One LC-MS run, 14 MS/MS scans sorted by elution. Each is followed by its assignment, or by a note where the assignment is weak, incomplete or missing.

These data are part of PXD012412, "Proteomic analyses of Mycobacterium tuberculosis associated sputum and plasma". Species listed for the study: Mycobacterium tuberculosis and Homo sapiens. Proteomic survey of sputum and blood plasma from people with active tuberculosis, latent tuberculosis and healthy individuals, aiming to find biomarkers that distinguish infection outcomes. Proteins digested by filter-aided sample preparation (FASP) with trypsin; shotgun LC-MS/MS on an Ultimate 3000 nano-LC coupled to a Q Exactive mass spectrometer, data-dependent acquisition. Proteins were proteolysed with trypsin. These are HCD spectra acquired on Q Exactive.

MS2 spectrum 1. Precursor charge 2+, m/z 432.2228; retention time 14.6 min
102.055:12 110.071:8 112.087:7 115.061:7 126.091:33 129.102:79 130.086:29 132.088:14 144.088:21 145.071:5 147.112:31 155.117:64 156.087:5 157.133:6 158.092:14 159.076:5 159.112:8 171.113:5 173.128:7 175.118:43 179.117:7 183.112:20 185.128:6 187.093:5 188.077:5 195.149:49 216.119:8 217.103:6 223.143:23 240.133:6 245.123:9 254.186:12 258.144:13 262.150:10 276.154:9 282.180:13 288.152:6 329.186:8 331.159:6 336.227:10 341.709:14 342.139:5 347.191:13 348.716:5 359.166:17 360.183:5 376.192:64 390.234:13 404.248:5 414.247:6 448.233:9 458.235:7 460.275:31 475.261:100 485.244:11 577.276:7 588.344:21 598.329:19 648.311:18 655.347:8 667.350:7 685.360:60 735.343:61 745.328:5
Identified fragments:
175.118	y1
448.233	y3
577.276	y4
648.311	y5
735.343	y6
158.092	y1-NH3
359.166	y6-H2O^2+
112.087	Imm-R-NH3
Leading candidate: KSAQ(+0.98)C(+57.02)LR (90%)
Share of listed intensity explained: 15%
Cleavages seen: 5 of 6
From protein: Antileukoproteinase (SLPI, P03973)
Organism: Homo sapiens
Neutral mass: 862.431 Da

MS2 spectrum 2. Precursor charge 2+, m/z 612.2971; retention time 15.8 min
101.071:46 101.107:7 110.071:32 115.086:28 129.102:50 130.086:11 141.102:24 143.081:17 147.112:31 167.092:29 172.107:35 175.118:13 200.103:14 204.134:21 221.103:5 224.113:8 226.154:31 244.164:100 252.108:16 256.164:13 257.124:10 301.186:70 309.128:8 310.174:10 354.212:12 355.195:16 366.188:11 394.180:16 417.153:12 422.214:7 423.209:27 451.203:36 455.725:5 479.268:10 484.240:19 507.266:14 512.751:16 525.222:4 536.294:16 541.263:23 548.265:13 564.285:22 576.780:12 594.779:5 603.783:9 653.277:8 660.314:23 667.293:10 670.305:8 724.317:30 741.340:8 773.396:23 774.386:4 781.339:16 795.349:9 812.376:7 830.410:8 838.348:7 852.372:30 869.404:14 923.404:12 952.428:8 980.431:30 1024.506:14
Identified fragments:
147.112	y1
244.164	y2
660.314	y5
773.396	y6
484.240	y7^2+
512.751	y8^2+
541.263	y9^2+
576.780	y10^2+
143.081	b2
200.103	b3
257.124	b4
451.203	b5
564.285	b6
724.317	b7
852.372	b8
980.431	b9
129.102	y1-H2O
130.086	y1-NH3
226.154	y2-H2O
354.212	y3-H2O
355.195	y3-NH3
115.086	a2
172.107	a3
423.209	a5
536.294	a6
603.783	p-NH3^2+
224.113	internal-GH(+57.02)-CO
252.108	internal-GH(+57.02)
309.128	internal-GGH(+57.02)
417.153	internal-C(+57.02)QQ
422.214	internal-GGH(+57.02)L
525.222	internal-GH(+57.02)LC(+57.02)
101.071	Imm-Q
101.107	Imm-K
110.071	Imm-H
Leading candidate: AAGGH(+57.02)LC(+57.02)QQPK (50%); else (+57.02)-AAGGHLC(+57.02)QQPK (20%)
Neutral mass: 1222.580 Da

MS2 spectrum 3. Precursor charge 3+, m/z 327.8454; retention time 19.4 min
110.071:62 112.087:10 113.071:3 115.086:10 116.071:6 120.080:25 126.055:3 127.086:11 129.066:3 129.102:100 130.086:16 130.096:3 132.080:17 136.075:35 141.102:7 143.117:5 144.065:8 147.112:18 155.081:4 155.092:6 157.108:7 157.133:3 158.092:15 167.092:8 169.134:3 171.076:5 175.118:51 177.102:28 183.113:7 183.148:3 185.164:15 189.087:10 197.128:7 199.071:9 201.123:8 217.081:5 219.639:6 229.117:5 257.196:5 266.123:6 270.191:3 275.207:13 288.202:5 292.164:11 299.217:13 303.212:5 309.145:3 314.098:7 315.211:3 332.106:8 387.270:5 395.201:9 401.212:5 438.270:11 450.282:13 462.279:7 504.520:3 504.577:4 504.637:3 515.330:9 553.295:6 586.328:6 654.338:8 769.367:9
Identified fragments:
147.112	y1
275.207	y2
438.270	y3
219.639	y3^2+
553.295	y4
654.338	y5
769.367	y6
129.102	y1-H2O
130.086	y1-NH3
257.196	y2-H2O
185.164	a2
136.075	Imm-Y
Leading candidate: VLDTDYKK (99%)
Share of listed intensity explained: 33%
Cleavages seen: 6 of 7
From protein: Beta-lactoglobulin (LGB, P02754)
Organism: Bos taurus
Neutral mass: 980.514 Da
Peptide ends: one end was not made by the enzyme

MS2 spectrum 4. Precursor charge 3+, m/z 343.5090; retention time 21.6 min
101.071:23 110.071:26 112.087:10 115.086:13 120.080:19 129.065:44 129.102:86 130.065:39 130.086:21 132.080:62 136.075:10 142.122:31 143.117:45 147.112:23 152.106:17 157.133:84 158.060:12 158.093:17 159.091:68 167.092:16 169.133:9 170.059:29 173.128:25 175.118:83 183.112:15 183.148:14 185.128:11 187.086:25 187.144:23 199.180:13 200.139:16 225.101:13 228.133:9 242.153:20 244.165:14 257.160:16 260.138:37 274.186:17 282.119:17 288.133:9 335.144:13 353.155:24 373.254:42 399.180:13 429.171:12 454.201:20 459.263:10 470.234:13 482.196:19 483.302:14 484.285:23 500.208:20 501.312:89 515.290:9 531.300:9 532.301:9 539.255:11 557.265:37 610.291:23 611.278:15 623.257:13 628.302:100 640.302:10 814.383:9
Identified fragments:
147.112	y1
470.234	y3
557.265	y4
628.302	y5
814.383	y6
129.102	y1-H2O
130.086	y1-NH3
539.255	y4-H2O
610.291	y5-H2O
611.278	y5-NH3
399.180	y6-NH3^2+
187.144	a2
335.144	internal-ASH(+57.02)-H2O
353.155	internal-ASH(+57.02)
482.196	internal-ASH(+57.02)E
110.071	Imm-H
159.091	Imm-W
Leading candidate: LTWASH(+57.02)EK (55%); else LTWASHE(+57.02)K (20%)
Neutral mass: 1027.505 Da

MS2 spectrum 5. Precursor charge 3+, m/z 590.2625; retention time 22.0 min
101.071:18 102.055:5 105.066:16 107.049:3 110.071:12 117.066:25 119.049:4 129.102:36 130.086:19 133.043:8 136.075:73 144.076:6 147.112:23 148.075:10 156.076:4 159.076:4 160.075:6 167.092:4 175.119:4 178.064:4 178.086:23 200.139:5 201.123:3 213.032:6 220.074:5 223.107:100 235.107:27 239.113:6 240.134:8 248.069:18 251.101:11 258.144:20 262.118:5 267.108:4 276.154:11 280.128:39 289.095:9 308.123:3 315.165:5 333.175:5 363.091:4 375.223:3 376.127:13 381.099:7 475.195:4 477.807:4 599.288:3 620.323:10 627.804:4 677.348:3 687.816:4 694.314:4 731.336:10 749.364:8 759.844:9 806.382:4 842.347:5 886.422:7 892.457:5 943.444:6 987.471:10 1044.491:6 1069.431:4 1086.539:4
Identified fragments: none made
Leading candidate: no peptide assigned
Neutral mass: 1767.766 Da

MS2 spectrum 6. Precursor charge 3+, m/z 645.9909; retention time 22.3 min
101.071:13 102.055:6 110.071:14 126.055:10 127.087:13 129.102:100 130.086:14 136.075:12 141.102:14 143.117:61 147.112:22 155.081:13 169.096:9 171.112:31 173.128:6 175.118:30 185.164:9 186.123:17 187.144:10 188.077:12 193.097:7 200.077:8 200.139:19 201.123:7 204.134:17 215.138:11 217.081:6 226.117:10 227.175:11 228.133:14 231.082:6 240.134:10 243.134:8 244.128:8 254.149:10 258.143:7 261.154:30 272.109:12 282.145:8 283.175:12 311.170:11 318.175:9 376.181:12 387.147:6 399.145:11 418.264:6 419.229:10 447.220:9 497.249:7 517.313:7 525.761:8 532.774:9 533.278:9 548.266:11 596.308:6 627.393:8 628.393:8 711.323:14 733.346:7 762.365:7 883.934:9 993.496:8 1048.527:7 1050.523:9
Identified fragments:
147.112	y1
204.134	y2
261.154	y3
376.181	y4
447.220	y5
548.266	y6
711.323	y7
993.496	y10
497.249	y10^2+
762.365	y14^2+
171.112	b2
129.102	y1-H2O
130.086	y1-NH3
186.123	y2-H2O
244.128	y3-NH3
143.117	a2
283.175	internal-PGK
102.055	Imm-E
136.075	Imm-Y
Leading candidate: AVLEKTDE(+57.02)PGKYTADGGK (20%); else (+57.02)-AVLEKTDEPGKYTADGGK (15%); else AVLEK(+57.02)TDEPGKYTADGGK (15%); else AVLEKTDEPGK(+57.02)YTADGGK (10%)
Neutral mass: 1934.951 Da

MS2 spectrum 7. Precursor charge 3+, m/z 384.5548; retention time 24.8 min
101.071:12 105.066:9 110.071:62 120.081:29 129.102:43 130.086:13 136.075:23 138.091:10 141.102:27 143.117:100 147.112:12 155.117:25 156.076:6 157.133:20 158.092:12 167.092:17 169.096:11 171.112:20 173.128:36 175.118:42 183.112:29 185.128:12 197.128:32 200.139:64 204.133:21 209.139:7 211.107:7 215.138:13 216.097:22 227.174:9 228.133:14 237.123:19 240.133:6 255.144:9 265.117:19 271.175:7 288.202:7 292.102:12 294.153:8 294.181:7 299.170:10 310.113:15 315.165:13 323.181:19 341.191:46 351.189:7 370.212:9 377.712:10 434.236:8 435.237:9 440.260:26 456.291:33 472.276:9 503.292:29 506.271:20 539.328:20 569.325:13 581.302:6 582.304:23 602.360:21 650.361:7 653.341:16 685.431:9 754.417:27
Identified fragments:
147.112	y1
341.191	y2
440.260	y3
539.328	y4
754.417	y6
377.712	y6^2+
228.133	b2
299.170	b3
129.102	y1-H2O
130.086	y1-NH3
323.181	y2-H2O
650.361	y5-NH3
211.107	b2-NH3
200.139	a2
271.175	a3
315.165	internal-VSQ
101.071	Imm-Q
110.071	Imm-H
Leading candidate: NLAVSQVVH(+57.02)K (75%)
Neutral mass: 1150.643 Da

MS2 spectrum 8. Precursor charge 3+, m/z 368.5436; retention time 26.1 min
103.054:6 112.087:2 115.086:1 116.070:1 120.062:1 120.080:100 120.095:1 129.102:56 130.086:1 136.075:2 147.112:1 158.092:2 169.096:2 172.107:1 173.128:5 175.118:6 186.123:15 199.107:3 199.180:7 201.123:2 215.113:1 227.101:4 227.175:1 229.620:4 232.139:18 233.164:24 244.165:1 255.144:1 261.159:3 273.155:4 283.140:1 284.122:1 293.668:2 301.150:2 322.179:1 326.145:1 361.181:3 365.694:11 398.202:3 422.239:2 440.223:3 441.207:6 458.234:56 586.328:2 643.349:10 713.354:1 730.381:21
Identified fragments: none made
Leading candidate: none found
Neutral mass: 1102.609 Da

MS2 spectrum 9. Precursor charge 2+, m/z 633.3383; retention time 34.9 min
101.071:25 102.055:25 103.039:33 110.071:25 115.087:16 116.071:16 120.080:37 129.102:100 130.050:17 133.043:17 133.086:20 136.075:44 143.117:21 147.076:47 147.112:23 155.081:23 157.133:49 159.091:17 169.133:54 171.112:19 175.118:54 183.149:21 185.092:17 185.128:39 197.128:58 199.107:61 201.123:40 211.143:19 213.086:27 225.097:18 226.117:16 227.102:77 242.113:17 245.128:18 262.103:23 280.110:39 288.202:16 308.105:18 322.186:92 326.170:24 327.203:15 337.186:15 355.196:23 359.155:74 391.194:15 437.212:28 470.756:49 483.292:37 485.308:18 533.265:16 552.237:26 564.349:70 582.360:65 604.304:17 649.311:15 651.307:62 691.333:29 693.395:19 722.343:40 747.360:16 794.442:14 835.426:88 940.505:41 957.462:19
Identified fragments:
147.076	y1
262.103	y2
359.155	y3
940.505	y9
470.756	y9^2+
197.128	b2
326.170	b3
130.050	y1-NH3
169.133	a2
101.071	Imm-Q
102.055	Imm-E
Leading candidate: VPEPGSIKVPDQ (70%)
Neutral mass: 1264.662 Da

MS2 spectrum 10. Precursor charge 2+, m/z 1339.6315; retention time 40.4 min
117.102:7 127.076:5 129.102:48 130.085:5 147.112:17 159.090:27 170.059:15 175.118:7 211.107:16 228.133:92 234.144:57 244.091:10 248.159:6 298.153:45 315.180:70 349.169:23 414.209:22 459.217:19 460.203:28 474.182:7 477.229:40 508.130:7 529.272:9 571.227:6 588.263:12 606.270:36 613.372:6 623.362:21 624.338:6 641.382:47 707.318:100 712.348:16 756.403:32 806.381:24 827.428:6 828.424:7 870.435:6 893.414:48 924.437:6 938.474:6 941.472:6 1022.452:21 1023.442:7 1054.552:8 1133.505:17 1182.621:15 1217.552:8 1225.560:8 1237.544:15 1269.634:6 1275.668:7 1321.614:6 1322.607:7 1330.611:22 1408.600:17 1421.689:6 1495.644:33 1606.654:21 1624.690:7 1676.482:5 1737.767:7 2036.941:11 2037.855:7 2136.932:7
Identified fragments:
147.112	y1
234.144	y2
349.169	y3
477.229	y4
606.270	y5
707.318	y6
806.381	y7
893.414	y8
1022.452	y9
1237.544	y11
1408.600	y13
1495.644	y14
2036.941	y19
1225.560	y22^2+
228.133	b2
414.209	b3
641.382	b5
756.403	b6
870.435	b7
941.472	b8
1054.552	b9
1182.621	b10
1269.634	b11
828.424	b15^2+
129.102	y1-H2O
130.085	y1-NH3
459.217	y4-H2O
460.203	y4-NH3
588.263	y5-H2O
1133.505	y10-NH3
1606.654	y15-NH3
211.107	b2-NH3
623.362	b5-H2O
624.338	b5-NH3
924.437	b8-NH3
712.348	b13-NH3^2+
1330.611	p-NH3^2+
244.091	internal-QD
315.180	internal-WK
474.182	internal-TEQD
529.272	internal-WKVD
159.090	Imm-W
Leading candidate: VQWKVDNALQSGNSQESVTEQDSK with an M+1 precursor (80%); else VQWKVDNALQ(+0.98)SGNSQESVTEQDSK (5%)
Neutral mass: 2677.248 Da (M+1 peak)

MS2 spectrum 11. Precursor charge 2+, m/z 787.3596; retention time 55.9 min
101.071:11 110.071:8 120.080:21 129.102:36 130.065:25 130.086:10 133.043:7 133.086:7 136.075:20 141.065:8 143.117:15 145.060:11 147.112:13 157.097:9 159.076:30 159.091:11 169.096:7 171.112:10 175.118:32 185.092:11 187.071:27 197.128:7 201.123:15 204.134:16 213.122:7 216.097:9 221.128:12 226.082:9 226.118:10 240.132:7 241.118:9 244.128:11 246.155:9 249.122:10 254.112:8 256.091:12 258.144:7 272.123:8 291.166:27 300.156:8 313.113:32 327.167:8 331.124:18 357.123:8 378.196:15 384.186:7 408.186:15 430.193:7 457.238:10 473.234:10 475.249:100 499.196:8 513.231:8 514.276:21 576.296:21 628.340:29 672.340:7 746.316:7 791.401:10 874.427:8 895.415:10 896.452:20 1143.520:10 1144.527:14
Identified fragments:
175.118	y1
327.167	b3-H2O
513.231	b5-H2O
110.071	Imm-H
133.043	Imm-C(cam)
Leading candidate: KSEEGNVHDGC(+57.02)KGR with an M+1 precursor (60%)
Neutral mass: 1572.705 Da (M+1 peak)

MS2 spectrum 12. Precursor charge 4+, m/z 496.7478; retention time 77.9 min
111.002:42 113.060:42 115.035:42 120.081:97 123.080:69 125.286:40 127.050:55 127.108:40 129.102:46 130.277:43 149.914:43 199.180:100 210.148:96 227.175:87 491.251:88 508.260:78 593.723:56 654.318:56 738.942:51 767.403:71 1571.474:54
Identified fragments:
491.251	y4
Leading candidate: KESPSSTGSSTWKQSQTR with an M+2 precursor (55%)
Neutral mass: 1982.962 Da (M+2 peak)

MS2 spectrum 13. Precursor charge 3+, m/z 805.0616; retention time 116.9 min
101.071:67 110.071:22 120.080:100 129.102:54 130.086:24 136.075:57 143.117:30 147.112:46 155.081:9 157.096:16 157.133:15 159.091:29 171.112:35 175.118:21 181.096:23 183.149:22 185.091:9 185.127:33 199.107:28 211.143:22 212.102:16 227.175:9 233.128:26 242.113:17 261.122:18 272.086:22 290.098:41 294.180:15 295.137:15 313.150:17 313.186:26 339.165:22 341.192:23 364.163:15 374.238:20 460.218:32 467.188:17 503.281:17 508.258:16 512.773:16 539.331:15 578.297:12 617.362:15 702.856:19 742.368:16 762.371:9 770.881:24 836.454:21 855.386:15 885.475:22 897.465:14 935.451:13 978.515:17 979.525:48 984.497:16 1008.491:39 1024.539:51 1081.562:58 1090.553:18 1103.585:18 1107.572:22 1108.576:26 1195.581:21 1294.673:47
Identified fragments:
147.112	y1
341.192	y2
897.465	y8
984.497	y9
1081.562	y10
1195.581	y11
770.881	y14^2+
212.102	b3
129.102	y1-H2O
130.086	y1-NH3
762.371	y14-NH3^2+
935.451	y17-H2O^2+
508.258	b7-H2O
855.386	b10-H2O
242.113	internal-PGS
272.086	internal-SSD-H2O
290.098	internal-SSD
313.150	internal-PGSA
460.218	internal-PTFN
110.071	Imm-H
120.080	Imm-F
136.075	Imm-Y
Leading candidate: GGPGSAVSPYPTFNPSSDVAALH(+57.02)K (35%)
Neutral mass: 2412.163 Da

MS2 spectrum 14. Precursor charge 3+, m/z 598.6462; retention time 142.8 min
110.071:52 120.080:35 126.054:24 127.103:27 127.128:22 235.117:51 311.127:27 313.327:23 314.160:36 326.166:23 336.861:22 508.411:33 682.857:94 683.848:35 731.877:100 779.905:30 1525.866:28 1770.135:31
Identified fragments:
682.857	y11^2+
779.905	y13^2+
235.117	b2
314.160	b3-H2O
110.071	Imm-H
120.080	Imm-F
Leading candidate: HPPPPPFQNQQRPPR with an M+1 precursor (30%); else TVQ(+0.98)VIM(+15.99)ETRQVAWSK with an M+1 precursor (15%)
Neutral mass: 1792.917 Da (M+1 peak)